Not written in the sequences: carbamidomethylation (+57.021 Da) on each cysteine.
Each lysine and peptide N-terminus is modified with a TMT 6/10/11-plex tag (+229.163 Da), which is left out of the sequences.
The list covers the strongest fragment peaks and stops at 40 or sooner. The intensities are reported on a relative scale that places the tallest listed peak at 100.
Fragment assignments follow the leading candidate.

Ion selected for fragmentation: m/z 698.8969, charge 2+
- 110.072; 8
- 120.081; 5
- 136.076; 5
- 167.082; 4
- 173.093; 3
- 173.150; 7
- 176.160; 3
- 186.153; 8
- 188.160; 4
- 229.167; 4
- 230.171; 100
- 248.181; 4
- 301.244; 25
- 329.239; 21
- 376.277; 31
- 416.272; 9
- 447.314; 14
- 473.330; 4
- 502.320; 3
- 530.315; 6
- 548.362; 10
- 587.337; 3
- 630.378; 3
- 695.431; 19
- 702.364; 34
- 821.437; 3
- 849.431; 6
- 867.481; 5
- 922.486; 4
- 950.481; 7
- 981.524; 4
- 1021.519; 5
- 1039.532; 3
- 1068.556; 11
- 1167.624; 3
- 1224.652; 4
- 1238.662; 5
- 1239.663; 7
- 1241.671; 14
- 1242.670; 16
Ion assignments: 376.277 is y1; 447.314 is y2; 548.362 is y3; 695.431 is y4; 867.481 is y6; 981.524 is y7; 1068.556 is y8; 329.239 is b1; 416.272 is b2; 530.315 is b3; 587.337 is b4; 702.364 is b5; 849.431 is b6; 950.481 is b7; 1021.519 is b8; 301.244 is a1; 502.320 is a3; 821.437 is a6; 922.486 is a7; 173.093 is int TA; 120.081 is Imm-F; 230.171 is tag ion
Sequence: VSNGN(+0.98)FTAK, probability 0.99
Modified residues: deamidation on N5
Elemental formula: C56[13C]8H103N13[15N]2O19
Theoretical neutral mass: 1395.7764 Da
Precursor error: +2.1 ppm
Matched intensity: 75%
Bond coverage: 8 of 8
Protein: Sodium/glucose cotransporter 1 (Slc5a1, Q8C3K6)
Location: 244-252
Organism: Mus musculus
Residues whose order the peaks leave open: none

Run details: The origin of the sample is Mus musculus. Experimental condition: strain: C57BL/6J; material: pancreatic islets.